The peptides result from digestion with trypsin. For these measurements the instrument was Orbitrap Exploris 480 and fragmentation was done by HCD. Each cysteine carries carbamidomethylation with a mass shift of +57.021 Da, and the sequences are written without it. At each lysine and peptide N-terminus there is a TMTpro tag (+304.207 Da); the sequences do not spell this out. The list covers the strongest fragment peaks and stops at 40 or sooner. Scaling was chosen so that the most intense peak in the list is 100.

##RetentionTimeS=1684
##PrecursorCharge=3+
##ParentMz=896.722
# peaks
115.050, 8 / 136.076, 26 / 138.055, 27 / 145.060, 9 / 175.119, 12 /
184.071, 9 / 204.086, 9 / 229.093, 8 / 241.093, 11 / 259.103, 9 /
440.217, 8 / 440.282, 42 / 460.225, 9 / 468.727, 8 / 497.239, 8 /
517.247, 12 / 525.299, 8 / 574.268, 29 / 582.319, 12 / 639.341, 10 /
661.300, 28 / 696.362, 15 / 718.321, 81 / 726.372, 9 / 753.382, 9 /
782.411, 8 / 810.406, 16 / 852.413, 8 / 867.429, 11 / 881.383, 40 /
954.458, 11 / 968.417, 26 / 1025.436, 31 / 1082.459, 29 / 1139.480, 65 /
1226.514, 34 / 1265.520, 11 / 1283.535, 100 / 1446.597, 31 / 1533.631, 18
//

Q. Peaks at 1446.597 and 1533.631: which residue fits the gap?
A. Measured gap 87.034 versus residue mass 87.032: a match to serine (S).

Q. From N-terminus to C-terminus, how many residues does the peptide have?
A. 31 residues long.

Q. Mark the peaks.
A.
  175.119 y1 +R
  460.225 y6
  517.247 y7 +G
  574.268 y8 +G
  661.300 y9 +S
  718.321 y10 +G
  881.383 y11 +Y
  968.417 y12 +S
  1025.436 y13 +G
  1082.459 y14 +G
  1139.480 y15 +G
  1226.514 y16 +S
  1283.535 y17 +G
  1446.597 y18 +Y
  1533.631 y19 +S
  810.406 b7
  867.429 b8 +G
  954.458 b9 +S
  1265.520 y17-H2O
  782.411 a7
  115.050 GG internal
  145.060 GS internal
  229.093 GGGG internal
  259.103 GSGG internal
  136.076 Imm-Y

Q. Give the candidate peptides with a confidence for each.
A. GGGGGGYGSGGSSYGSGGGSYGSGGGGGGGR
ID confidence: 0.99

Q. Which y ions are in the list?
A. y1, y6, y7, y8, y9, y10, y11, y12, y13, y14, y15, y16, y17, y18 and y19.